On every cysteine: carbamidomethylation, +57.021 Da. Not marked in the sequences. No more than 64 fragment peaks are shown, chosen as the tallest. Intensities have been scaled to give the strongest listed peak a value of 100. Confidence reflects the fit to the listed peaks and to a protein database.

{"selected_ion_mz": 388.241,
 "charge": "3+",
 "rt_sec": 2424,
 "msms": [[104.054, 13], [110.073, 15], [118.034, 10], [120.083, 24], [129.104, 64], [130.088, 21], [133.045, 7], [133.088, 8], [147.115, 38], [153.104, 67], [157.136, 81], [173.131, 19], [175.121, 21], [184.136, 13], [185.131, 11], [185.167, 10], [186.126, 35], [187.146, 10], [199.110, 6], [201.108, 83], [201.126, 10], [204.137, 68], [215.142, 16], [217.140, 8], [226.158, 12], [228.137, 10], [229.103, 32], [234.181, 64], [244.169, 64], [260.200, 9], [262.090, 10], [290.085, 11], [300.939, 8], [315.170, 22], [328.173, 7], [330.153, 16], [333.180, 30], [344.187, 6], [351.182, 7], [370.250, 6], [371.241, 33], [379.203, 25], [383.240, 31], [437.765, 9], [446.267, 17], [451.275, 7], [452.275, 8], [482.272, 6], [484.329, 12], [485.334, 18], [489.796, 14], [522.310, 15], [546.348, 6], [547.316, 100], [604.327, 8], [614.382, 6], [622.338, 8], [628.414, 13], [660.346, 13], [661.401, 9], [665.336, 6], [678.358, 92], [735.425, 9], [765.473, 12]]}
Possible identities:
  AINVHASLLPK, 99%
Mods: none
Backbone bonds with an ion: 5 of 10
Order not fixed by the main ion series: A1-I2, N3-V4, A6-L9
Labelled peaks: 110.07: immonium H; 129.10: y1-18; 130.09: y1-17; 147.12: y1; 157.14: a2; 185.13: b2; 226.16: y2-18; 244.17: y2; 351.18: NVH internal; 383.24: y7^2+; 451.28: b9-18^2+; 489.80: y9^2+; 628.41: y6; 765.47: y7

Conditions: Five meat-spoiling bacteria (Brochothrix thermosphacta and four lactic acid bacteria of the genera Carnobacterium and Leuconostoc) were grown in a meat simulation medium under constant aeration with air, 100% N2, 30% CO2/70% O2 or 30% CO2/70% N2. The study asks how oxygen and carbon dioxide reshape each species' proteome, using label-free quantitative proteomics of exponential-phase cells from triplicate cultures. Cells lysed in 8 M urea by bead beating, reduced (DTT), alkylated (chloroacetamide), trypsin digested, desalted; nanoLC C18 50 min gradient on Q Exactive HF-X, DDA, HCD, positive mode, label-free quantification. The sample: material: bacterial cells; medium: meat simulation medium; time: exponential growth phase. The peptides come from proteins digested with trypsin. Tandem mass spectra were obtained on Q Exactive HF-X by means of HCD fragmentation.